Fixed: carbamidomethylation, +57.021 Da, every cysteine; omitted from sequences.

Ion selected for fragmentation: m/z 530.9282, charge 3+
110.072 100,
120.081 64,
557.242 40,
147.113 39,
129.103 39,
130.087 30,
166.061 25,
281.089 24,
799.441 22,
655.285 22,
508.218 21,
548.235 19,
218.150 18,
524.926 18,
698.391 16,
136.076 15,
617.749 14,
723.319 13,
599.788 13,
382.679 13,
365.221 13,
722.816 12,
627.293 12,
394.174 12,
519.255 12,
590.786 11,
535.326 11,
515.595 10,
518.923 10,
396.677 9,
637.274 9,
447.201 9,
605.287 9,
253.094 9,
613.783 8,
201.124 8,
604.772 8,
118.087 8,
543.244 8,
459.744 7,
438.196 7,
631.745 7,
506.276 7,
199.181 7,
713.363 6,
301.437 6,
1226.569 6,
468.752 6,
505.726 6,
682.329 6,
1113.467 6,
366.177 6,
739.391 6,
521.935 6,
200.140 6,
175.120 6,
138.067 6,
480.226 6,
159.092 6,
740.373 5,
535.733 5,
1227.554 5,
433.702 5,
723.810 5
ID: [Formyl]-HDLNFHTYGLFAK [probable]
Intensity explained: 75%
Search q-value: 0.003
Species: Danio rerio
Observed mass: 1589.763 Da
Order not fixed by the main ion series: none
Fragment ions: 147.113 = y1; 218.150 = y2; 365.221 = y3; 535.326 = y5; 698.391 = y6; 799.441 = y7; 468.752 = y8^2+; 713.363 = y12^2+; 166.061 = b1; 281.089 = b2; 394.174 = b3; 508.218 = b4; 655.285 = b5; 396.677 = b6^2+; 447.201 = b7^2+; 1113.467 = b9; 557.242 = b9^2+; 1226.569 = b10; 613.783 = b10^2+; 129.103 = y1-18; 130.087 = y1-17; 200.140 = y2-18; 201.124 = y2-17; 459.744 = y8-18^2+; 637.274 = b5-18; 438.196 = b7-18^2+; 548.235 = b9-18^2+; 604.772 = b10-18^2+; 138.067 = a1; 253.094 = a2; 366.177 = a3; 627.293 = a5; 524.926 = precursor-18^3+; 110.072 = imm. H; 120.081 = imm. F; 136.076 = imm. Y

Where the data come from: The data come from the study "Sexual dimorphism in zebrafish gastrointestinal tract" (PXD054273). The analysed material came from Danio rerio. GI tract homogenized in 1% SDS with sonication; proteins run ~2 cm into 12% SDS-PAGE, in-gel reduction, alkylation and trypsin digestion; peptides extracted with formic acid/acetonitrile; label-free LC-MS/MS on Q Exactive HF. Enzyme: trypsin. Which instrument and fragmentation? Q Exactive HF and HCD.